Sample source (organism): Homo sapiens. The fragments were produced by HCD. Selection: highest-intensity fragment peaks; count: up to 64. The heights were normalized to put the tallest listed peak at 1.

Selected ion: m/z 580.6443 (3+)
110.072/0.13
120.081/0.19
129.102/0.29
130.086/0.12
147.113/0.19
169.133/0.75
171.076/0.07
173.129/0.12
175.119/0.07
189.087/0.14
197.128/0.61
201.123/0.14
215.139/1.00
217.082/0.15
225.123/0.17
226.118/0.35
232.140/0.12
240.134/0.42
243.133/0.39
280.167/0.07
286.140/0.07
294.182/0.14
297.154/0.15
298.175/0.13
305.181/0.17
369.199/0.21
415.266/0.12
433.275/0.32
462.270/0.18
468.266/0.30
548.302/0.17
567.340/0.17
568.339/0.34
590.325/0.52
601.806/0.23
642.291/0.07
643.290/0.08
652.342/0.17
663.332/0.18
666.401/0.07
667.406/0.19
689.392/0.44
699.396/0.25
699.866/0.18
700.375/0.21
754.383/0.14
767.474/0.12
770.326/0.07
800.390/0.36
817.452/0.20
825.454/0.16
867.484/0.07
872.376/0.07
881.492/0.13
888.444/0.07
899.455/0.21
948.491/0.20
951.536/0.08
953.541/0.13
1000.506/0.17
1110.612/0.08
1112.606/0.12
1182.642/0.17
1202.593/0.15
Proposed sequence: EIVPVTTTVHDDKGTK (confidence 99%)
PTMs: none
Mass error: +0.5 ppm
Intensity explained: 36%
From protein: 3-ketoacyl-CoA thiolase, peroxisomal (ACAA1, P09110)
Species: Homo sapiens
Fragment matches:
imm. H: 110.072
y1-H2O: 129.102
y1-NH3: 130.086
y1: 147.113
a2: 215.139
b2-H2O: 225.123
b2: 243.133
internal PVT-H2O: 280.167
internal PVT: 298.175
y3: 305.181
y4-H2O: 415.266
y4: 433.275
y5: 548.302
y11^2+: 601.806
y6: 663.332
y13^2+: 699.866
y7: 800.390
y8: 899.455
y9: 1000.506
y11: 1202.593